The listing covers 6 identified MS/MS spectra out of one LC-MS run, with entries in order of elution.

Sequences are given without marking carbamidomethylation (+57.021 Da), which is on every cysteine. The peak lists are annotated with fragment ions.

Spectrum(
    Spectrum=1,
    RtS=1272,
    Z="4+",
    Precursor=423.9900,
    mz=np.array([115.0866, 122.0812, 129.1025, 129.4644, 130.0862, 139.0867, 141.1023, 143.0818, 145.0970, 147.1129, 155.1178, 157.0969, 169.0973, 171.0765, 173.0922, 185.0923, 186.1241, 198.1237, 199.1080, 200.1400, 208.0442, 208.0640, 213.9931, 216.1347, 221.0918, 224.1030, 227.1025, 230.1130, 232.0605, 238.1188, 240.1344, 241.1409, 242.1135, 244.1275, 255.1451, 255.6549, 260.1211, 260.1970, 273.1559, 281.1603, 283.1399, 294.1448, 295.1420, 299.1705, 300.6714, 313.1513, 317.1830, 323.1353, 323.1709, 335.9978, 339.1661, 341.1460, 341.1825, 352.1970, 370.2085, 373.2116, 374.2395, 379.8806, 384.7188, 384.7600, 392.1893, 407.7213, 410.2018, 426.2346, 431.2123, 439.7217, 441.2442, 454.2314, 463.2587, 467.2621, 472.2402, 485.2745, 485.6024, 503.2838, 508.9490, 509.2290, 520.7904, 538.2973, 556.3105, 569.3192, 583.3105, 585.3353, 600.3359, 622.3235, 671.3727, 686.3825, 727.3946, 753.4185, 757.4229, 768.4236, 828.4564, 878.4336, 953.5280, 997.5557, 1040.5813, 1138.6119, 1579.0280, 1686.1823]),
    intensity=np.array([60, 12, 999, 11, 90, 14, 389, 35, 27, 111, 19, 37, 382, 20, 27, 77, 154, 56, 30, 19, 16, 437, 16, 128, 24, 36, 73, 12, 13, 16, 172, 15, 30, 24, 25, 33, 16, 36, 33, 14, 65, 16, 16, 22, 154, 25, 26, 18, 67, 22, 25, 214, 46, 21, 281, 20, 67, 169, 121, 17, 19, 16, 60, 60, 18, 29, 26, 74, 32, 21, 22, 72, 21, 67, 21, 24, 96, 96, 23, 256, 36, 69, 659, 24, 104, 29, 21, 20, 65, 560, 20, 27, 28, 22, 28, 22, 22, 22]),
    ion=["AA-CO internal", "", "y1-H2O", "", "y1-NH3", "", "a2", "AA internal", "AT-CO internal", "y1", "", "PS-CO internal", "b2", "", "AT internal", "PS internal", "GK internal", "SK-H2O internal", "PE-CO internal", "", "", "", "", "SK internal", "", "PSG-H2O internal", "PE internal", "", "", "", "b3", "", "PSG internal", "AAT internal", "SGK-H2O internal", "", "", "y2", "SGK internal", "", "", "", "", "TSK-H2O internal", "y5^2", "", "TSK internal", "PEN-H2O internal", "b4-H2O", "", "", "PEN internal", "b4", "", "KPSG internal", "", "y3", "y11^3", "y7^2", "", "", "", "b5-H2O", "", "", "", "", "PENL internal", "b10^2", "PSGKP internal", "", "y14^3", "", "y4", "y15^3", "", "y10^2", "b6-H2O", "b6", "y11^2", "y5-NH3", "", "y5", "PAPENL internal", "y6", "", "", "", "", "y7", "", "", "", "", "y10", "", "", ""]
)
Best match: PAATSKPSGKPAPENLK
How sure: confident
Close rivals: none
Elemental formula: C74H125N21O24
Error: +6.0 ppm
Matched intensity: 81%
Observed mass: 1691.931 Da

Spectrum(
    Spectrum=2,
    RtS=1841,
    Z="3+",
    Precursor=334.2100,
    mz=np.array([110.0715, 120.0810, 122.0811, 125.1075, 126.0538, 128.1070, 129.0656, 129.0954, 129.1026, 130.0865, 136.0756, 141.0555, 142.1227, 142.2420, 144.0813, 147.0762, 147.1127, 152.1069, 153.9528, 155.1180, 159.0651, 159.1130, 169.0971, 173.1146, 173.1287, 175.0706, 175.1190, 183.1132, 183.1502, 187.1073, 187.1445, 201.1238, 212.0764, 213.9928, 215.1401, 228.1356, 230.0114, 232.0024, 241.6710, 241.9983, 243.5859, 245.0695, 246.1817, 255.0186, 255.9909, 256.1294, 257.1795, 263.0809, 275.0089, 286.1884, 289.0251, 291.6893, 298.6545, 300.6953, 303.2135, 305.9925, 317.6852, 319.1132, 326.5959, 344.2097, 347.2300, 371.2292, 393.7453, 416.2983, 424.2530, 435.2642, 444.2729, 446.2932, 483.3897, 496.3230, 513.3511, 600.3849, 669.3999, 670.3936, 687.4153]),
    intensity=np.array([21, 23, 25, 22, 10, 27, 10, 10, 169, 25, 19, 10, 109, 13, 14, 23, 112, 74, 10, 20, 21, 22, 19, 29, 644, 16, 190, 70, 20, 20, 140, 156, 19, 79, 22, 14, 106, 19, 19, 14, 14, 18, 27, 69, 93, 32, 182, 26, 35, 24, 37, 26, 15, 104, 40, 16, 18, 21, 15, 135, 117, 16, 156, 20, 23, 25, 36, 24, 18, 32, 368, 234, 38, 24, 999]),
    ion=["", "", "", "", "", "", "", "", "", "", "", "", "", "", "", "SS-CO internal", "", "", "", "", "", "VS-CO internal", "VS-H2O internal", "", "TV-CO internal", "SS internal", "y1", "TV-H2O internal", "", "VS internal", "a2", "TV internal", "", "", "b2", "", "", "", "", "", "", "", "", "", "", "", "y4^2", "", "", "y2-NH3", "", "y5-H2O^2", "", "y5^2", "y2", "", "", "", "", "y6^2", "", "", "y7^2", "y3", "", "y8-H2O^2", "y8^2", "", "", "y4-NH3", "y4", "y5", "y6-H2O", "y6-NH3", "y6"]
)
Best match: LTVSSPLKR
How sure: confident
Close rivals: none
Elemental formula: C44H81N13O13
Error: +0.5 ppm
Matched intensity: 69%
Observed mass: 999.608 Da

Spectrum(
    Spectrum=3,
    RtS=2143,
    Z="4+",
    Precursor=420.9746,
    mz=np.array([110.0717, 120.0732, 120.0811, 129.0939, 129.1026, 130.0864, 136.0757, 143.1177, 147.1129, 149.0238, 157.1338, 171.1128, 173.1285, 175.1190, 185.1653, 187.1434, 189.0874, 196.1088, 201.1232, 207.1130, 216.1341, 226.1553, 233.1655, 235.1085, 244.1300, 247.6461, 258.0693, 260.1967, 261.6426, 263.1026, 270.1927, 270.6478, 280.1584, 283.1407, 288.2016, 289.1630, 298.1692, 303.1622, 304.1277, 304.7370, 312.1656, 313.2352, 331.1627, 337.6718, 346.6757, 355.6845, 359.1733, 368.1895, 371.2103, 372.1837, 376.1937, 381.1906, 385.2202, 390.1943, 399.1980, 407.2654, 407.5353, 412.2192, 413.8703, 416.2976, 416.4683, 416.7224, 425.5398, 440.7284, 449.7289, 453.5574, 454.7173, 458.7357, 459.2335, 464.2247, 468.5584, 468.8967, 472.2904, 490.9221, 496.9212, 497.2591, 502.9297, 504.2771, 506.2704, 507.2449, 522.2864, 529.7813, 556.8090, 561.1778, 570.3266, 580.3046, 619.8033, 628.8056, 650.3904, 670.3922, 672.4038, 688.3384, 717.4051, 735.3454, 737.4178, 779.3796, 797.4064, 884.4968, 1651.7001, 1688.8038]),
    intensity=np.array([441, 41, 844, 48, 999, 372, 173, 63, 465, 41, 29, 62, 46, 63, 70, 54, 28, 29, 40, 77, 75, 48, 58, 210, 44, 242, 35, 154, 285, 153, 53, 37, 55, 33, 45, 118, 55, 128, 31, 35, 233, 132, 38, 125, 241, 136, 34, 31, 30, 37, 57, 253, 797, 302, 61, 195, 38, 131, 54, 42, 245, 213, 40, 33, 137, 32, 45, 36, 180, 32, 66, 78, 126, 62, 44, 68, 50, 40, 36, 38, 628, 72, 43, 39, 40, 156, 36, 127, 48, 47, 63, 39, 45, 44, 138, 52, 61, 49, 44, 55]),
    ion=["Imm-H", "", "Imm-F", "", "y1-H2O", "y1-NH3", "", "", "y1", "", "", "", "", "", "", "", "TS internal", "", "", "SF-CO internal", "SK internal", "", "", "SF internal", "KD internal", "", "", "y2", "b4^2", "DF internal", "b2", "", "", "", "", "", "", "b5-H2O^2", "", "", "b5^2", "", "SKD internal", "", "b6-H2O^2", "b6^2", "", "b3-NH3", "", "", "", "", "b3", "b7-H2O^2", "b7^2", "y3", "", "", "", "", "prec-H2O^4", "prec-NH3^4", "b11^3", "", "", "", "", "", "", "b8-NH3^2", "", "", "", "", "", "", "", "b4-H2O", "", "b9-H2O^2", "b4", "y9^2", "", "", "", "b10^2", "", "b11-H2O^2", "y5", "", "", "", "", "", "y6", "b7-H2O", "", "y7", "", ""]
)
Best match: RLDHTSSFSKDFLK
How sure: confident
Close rivals: none
Elemental formula: C75H117N21O23
Error: +3.7 ppm
Matched intensity: 67%
Observed mass: 1679.869 Da

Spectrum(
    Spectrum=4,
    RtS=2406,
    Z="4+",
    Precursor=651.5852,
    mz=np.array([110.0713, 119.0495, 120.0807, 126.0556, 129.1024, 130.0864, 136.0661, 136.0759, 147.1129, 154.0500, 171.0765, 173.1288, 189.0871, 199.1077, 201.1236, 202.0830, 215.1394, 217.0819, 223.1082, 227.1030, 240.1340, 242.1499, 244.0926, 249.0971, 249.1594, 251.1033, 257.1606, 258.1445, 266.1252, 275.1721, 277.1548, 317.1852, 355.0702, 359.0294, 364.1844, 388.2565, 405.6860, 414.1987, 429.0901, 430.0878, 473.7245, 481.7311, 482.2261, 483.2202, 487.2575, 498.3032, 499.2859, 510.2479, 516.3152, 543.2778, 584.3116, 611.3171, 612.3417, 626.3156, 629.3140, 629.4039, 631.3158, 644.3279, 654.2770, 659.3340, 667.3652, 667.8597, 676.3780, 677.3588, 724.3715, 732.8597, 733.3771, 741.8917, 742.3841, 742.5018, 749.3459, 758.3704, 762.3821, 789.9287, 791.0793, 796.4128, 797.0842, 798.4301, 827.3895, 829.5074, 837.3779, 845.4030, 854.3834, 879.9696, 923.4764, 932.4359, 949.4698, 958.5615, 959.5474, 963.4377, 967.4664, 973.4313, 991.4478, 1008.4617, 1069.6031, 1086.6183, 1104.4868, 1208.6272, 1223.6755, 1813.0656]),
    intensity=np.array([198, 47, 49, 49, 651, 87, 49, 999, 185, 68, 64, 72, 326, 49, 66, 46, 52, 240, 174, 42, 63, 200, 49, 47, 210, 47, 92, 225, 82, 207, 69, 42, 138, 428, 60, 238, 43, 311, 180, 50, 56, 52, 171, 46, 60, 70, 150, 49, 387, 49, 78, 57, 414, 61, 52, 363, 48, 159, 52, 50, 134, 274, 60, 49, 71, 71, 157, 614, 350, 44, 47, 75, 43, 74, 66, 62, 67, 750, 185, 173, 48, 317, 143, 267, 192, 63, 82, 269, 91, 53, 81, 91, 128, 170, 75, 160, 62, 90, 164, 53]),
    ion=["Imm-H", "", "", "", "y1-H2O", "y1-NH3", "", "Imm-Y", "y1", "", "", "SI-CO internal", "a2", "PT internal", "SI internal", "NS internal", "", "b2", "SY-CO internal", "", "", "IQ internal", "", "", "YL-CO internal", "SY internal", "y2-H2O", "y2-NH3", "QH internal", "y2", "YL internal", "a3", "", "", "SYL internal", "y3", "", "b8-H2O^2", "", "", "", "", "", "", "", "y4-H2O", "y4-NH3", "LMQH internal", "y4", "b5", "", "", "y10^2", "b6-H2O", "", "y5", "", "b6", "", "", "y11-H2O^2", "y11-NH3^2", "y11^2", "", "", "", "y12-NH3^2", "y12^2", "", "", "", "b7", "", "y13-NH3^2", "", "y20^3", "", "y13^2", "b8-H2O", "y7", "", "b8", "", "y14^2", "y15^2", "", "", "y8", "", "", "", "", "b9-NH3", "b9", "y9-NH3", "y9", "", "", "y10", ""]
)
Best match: SEKPTTNSYLMQHQESIIQLQK
How sure: confident
Close rivals: none
Elemental formula: C112H183N31O38S
Error: +2.1 ppm
Matched intensity: 74%
Observed mass: 2602.312 Da

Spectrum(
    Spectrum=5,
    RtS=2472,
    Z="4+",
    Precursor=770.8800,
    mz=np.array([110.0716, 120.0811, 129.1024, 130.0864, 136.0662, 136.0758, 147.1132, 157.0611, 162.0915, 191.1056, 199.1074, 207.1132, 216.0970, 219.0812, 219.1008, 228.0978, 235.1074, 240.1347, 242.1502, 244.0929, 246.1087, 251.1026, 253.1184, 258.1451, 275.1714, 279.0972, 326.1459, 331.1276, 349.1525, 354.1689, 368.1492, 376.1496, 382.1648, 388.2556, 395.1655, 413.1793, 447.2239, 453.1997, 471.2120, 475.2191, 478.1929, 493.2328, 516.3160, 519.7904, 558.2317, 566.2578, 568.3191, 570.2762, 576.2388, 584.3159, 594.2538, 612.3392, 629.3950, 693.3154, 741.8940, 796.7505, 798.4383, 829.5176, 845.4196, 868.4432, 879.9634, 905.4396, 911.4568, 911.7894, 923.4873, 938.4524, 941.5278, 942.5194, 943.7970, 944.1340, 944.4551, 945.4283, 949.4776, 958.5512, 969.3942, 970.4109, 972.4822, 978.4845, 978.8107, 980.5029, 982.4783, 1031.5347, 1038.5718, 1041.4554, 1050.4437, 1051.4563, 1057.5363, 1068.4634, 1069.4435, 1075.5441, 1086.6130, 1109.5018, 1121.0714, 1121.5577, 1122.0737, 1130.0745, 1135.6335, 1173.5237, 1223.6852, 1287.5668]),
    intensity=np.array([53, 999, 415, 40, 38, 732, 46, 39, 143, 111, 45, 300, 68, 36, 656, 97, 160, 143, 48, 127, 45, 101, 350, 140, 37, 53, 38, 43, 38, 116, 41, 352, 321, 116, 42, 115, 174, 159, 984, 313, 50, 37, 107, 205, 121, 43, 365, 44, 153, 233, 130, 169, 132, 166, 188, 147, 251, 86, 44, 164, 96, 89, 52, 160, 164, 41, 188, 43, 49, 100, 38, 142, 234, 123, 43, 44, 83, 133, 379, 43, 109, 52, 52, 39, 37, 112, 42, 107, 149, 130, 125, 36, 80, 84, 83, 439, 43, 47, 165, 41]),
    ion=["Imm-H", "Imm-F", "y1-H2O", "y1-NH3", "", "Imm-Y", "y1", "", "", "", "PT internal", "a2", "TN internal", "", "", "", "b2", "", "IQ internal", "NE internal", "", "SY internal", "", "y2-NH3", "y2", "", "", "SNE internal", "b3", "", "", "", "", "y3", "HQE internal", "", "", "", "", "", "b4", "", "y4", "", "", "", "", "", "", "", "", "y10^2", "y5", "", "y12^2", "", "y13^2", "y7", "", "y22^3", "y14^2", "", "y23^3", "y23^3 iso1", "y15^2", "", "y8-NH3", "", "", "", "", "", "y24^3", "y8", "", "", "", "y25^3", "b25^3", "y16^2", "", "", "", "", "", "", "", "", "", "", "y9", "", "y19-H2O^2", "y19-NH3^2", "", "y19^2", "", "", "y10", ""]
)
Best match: FSNESEKPTTNSYLMQHQESIIQLQK
How sure: confident
Close rivals: none
Elemental formula: C133H210N36O46S
Error: -0.4 ppm
Matched intensity: 48%
Observed mass: 3079.491 Da

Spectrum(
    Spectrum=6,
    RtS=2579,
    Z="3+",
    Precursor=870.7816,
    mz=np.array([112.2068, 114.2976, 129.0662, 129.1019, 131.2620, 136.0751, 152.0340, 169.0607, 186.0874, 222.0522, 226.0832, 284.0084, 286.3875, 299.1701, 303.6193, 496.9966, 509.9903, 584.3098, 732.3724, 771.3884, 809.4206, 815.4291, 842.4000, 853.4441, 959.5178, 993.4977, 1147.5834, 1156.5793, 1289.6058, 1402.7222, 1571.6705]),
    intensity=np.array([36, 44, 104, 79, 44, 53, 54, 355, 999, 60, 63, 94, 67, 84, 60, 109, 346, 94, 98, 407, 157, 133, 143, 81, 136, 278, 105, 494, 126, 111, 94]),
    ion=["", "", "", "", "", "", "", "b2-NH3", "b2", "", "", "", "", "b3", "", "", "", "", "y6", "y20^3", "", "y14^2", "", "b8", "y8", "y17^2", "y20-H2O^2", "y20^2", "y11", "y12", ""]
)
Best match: GQLPTQLDQNLLNSENLNNNSKR
How sure: fairly confident
Close rivals: none
Elemental formula: C107H180N36O40
Error: +2.8 ppm
Matched intensity: 67%
Observed mass: 2609.323 Da

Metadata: The biological source of the sample is Homo sapiens. Fragmented by HCD.